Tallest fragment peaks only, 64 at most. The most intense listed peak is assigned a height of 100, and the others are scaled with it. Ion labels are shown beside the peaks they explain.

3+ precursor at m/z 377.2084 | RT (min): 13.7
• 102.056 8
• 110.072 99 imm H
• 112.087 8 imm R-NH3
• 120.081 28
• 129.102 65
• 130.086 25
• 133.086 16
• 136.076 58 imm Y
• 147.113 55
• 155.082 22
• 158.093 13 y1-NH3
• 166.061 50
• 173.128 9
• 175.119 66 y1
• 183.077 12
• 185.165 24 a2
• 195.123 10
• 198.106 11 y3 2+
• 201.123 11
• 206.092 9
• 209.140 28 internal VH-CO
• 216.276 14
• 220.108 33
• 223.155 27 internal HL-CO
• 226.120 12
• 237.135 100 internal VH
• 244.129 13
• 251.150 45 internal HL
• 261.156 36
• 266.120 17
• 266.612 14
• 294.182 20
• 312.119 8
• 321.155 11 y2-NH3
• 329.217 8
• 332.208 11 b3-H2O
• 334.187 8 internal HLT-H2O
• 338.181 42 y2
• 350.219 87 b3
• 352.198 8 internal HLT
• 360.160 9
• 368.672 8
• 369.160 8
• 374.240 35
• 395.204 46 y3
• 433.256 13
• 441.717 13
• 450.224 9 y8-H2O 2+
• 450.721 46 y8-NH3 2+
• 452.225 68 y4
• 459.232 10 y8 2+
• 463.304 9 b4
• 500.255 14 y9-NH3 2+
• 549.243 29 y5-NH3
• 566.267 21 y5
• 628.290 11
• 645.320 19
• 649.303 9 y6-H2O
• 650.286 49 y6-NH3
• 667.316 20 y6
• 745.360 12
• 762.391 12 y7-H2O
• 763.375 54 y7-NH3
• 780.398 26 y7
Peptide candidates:
* IVHLTNGGYR | almost certain, 99%
Modifications: none
Precursor error: -0.5 ppm
Share of listed intensity explained: 63%
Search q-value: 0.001
Protein match: Ricin B lectin domain-containing protein (H312_01201, A0A059F2I6)
Residues the ladder does not order: I1-V2

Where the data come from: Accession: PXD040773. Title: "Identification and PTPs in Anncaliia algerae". The biological material was derived from Anncaliia algerae. The sample: material: purified polar tubes from germinated spores; extract: 2.5% SDS extract. Digestion of the proteins employed trypsin. Fragmentation was carried out by HCD, with Q Exactive HF as the instrument.